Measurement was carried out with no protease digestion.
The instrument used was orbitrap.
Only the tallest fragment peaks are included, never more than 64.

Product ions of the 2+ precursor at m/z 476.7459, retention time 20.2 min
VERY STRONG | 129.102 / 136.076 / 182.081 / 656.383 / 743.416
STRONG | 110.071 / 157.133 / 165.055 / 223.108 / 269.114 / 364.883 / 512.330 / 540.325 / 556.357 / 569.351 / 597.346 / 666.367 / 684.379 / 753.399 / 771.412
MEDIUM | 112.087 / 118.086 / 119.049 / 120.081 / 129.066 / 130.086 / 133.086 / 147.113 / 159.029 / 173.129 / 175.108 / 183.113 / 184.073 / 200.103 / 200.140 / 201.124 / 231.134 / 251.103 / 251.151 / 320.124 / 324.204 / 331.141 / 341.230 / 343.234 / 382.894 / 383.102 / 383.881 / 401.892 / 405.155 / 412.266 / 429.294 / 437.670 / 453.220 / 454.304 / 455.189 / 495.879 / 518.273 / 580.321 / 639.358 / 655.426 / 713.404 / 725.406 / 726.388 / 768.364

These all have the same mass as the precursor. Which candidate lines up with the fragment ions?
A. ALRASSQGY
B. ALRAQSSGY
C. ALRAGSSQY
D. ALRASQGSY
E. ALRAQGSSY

E. How many b and y ions does each candidate match? 5 for A, 6 for B, 5 for C, 7 for D and 9 for E.

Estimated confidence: 99%
Fragment ions: 112.087 R-NH3 immonium, 136.076 Y immonium, 157.133 a2, 182.081 y1, 200.103 int(AQ), 251.103 y2-H2O, 269.114 y2, 324.204 b3-NH3, 341.230 b3, 412.266 b4, 512.330 a5, 540.325 b5, 569.351 a6, 580.321 b6-NH3, 597.346 b6, 656.383 a7, 666.367 b7-H2O, 684.379 b7, 743.416 a8, 753.399 b8-H2O, 768.364 y7, 771.412 b8